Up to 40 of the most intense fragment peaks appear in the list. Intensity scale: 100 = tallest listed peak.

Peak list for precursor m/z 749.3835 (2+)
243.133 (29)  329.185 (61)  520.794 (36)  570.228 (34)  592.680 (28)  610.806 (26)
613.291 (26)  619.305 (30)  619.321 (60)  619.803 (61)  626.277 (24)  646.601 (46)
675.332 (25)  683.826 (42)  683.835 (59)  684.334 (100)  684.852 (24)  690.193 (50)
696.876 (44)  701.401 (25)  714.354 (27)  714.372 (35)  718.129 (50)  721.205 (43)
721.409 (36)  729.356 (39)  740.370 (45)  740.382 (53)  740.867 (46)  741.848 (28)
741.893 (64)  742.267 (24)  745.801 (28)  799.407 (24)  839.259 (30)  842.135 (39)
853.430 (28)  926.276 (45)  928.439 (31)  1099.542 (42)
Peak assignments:
613.291  y5
799.407  y7 +SV
928.439  y8 +E
329.185  b3 +AKE
619.305  b12(2+)
683.835  b13(2+) +E
243.133  y2-H2O
610.806  b12-NH3(2+)
675.332  b13-NH3(2+)
740.370  precursor-H2O(2+)
740.867  precursor-NH3(2+)
Ranked matches:
* AKEAGIESVNHTEL	good
Modified residues: none | Formula: C63H104N18O24 | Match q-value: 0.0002

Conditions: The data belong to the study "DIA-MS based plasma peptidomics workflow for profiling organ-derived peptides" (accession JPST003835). The sample was sourced from Mus musculus. Experimental condition: material: liver; extract: endogenous peptide extract. A protease was not used on the sample before the peptides were measured. The measurements were made on timsTOF HT.